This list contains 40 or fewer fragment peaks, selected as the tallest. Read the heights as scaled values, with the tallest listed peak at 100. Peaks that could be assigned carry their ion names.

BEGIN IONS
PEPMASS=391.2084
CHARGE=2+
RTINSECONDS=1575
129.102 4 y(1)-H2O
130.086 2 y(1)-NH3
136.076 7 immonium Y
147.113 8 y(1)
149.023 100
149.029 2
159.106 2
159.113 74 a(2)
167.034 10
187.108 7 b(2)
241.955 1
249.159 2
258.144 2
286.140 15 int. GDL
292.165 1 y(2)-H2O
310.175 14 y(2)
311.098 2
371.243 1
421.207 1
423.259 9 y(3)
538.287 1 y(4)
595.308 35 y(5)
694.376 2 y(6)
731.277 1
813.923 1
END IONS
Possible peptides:
  SVGDLYK [99%]
PTMs: none
Chemical formula: C35H56N8O12
Error: +0.6 ppm
Matched intensity: 59%
From protein: DNA-binding protein (THSYN_11305, A0A2K8U7E3)
Species: Candidatus Thiodictyon

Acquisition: The sample was obtained from Candidatus Thiodictyon syntrophicum str. Cad16. Conditions of this sample: strain: Cad16T; genome: GCA_002813775.1; material: cells from in situ dialysis bag culture; medium: autotrophic Pfennig's medium II; setting: Lake Cadagno chemocline, in situ. Proteins were subjected to digestion with trypsin. The spectra come from Q Exactive, and fragmentation was by HCD.